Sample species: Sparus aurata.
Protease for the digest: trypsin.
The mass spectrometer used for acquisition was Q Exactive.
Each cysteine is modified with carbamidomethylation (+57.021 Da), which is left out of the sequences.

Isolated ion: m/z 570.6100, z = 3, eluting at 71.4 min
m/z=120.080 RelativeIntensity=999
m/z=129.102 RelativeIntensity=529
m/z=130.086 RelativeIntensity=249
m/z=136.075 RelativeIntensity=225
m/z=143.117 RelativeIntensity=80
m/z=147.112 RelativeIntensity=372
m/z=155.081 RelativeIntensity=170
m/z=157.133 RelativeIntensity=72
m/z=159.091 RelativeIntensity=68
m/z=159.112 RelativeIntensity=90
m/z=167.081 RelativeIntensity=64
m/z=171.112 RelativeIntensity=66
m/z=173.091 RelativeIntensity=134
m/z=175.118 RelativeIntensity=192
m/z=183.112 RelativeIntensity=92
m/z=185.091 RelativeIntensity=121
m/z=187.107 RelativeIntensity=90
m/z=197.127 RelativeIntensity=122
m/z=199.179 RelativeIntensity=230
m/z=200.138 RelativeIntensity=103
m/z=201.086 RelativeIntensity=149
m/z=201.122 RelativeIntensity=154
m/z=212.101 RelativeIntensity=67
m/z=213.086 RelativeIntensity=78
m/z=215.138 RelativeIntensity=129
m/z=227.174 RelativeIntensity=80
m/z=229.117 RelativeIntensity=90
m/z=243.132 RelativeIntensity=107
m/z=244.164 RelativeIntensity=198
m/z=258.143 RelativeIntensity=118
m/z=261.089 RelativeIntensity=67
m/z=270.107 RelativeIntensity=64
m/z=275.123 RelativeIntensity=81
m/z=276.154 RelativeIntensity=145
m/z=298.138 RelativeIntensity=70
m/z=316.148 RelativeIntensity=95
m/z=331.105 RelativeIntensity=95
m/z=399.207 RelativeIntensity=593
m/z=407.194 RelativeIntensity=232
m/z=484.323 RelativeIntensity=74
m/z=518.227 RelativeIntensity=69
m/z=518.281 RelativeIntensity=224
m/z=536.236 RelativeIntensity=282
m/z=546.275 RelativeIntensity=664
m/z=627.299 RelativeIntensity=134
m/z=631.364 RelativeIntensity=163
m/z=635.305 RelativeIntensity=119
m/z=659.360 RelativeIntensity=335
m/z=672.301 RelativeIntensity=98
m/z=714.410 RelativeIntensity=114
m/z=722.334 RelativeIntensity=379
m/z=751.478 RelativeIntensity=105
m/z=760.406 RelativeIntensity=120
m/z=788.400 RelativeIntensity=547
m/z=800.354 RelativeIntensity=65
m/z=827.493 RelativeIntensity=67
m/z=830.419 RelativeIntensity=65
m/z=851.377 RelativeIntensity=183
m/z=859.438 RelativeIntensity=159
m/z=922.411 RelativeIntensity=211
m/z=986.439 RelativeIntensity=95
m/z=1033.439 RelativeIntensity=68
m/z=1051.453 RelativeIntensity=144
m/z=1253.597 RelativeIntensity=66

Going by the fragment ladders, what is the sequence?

Neutral mass 1708.808 Da (precursor m/z 570.6100, 3+).

y series | from C-terminus | start H2O + H+ (19.018):
y1 147.112: +128.094 = K
y2 276.154: +129.042 = E
y3 407.194: +131.040 = M
y4 536.236: +129.042 = E
y5 635.305: +99.069 = V
y6 722.334: +87.029 = S
y7 851.377: +129.043 = E
y8 922.411: +71.034 = A
y9 1051.453: +129.042 = E
Whole peptide (MH+) minus the last y ion: 658.36 = a stretch that the mass alone does not identify

For the b series, read from the N-terminus and start from a proton (1.007):
b? 399.207: +398.200 = a stretch that the mass alone does not identify
b? 546.275: +147.068 = F
b? 659.360: +113.085 = L/I
b? 788.400: +129.040 = E
b? 859.438: +71.038 = A

These singly charged ions give only part of the sequence: (398.200 Da)FLEAESVEMEK. L = Leu or Ile.

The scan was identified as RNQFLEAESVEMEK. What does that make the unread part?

RNQ weighs 398.203, for the gap of 398.200.
Total: 1708.809 Da calculated, 1708.808 Da from the precursor.

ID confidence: 0.99
Fragment assignments: 147.112: y1, 276.154: y2, 407.194: y3, 536.236: y4, 635.305: y5, 722.334: y6, 851.377: y7, 922.411: y8, 1051.453: y9, 399.207: b3, 546.275: b4, 659.360: b5, 788.400: b6, 859.438: b7, 129.102: y1-H2O, 130.086: y1-NH3, 258.143: y2-H2O, 518.227: y4-H2O, 1033.439: y9-H2O, 518.281: a4, 631.364: a5, 760.406: a6, 159.112: int(SV-CO), 173.091: int(EA-CO), 187.107: int(SV), 201.086: int(EA), 201.122: int(VE-CO), 215.138: int(LE-CO), 229.117: int(VE), 243.132: int(LE), 261.089: int(EM), 298.138: int(ESV-H2O), 316.148: int(ESV), 120.080: immonium F